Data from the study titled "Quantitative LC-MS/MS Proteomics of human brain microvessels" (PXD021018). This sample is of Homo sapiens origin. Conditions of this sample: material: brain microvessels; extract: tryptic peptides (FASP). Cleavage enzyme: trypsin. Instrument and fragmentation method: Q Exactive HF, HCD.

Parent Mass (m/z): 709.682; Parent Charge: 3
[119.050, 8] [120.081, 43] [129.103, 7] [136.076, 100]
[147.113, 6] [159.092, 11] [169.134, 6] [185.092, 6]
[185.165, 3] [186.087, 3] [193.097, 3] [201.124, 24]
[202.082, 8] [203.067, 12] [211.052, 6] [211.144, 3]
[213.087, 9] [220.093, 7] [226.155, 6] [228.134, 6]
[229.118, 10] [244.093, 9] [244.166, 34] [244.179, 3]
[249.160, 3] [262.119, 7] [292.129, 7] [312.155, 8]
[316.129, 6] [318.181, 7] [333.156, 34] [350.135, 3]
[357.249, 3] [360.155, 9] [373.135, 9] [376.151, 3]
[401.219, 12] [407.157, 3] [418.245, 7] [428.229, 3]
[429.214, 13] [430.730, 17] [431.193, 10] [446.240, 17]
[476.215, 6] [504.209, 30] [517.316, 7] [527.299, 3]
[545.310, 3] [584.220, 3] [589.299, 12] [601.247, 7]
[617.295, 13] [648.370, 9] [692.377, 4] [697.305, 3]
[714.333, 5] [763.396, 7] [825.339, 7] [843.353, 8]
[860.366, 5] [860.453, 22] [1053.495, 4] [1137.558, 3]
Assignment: DLNEELYLGGYPDYGAIPK
Est. probability: 0.99
Chemical formula: C98H143N21O32; Monoisotopic mass: 2126.0208 Da; Intensity explained: 51%; Backbone bonds with an ion: 10 of 18; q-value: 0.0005; Protein: Basement membrane-specific heparan sulfate proteoglycan core protein (HSPG2, P98160); Precursor neutral mass: 2126.024 Da; Peptide ends: one end was not made by the enzyme; Order not fixed by the main ion series: D1-L2, N3-E5, Y7-L8, G9-Y11, Y14-A16
Labelled peaks:
129.103 y1-H2O
136.076 Imm-Y
147.113 y1
201.124 a2
226.155 y2-H2O
228.134 int. LGG
229.118 b2
244.166 y2
292.129 int. YGA
357.249 y3
373.135 int. NEE
376.151 int. YPD
407.157 int. DYGA
430.730 y8^2
504.209 int. PDYGA
584.220 b5-NH3
601.247 b5
617.295 int. PDYGAI
648.370 y6
697.305 b6-NH3
714.333 b6
763.396 y7
860.366 b7-NH3
860.453 y8
1137.558 y11